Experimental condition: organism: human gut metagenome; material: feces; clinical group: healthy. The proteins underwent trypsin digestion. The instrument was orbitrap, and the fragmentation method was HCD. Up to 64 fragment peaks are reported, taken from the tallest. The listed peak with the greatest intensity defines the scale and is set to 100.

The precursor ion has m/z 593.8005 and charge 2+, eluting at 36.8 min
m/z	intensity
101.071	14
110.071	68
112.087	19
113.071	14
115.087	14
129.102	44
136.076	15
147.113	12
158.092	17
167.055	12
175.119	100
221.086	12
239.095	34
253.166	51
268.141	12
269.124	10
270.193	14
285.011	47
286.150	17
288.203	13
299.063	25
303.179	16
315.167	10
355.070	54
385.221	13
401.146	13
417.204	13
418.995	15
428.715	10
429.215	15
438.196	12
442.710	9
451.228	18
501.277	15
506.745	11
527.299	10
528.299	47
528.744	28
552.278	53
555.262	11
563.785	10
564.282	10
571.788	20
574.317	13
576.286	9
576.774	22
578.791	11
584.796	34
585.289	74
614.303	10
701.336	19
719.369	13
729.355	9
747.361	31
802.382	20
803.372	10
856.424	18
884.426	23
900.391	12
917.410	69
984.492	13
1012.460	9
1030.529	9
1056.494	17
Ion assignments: y1 (175.12), y2 (303.18), y5 (614.30), y6 (701.34), y7 (802.38), y8 (917.41), b2 (270.19), b3 (385.22), b7 (747.36), b8 (884.43), b9²⁺ (506.75), y1-NH3 (158.09), y2-NH3 (286.15), y8-NH3 (900.39), y9-NH3 (1056.49), y9-NH3²⁺ (528.74), b2-NH3 (253.17), b7-H2O (729.36), a7 (719.37), parent-H2O²⁺ (584.80), parent-NH3²⁺ (585.29), immonium Q (101.07), immonium H (110.07), immonium R-NH3 (112.09)
Peptide call: LRDTSSSHQR [confident]
PTMs: none; Monoisotopic mass: 1185.5850 Da; Precursor error: +1.2 ppm; Intensity explained: 49%; Backbone bonds with an ion: 7 of 9; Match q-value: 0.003; Observed mass: 1185.586 Da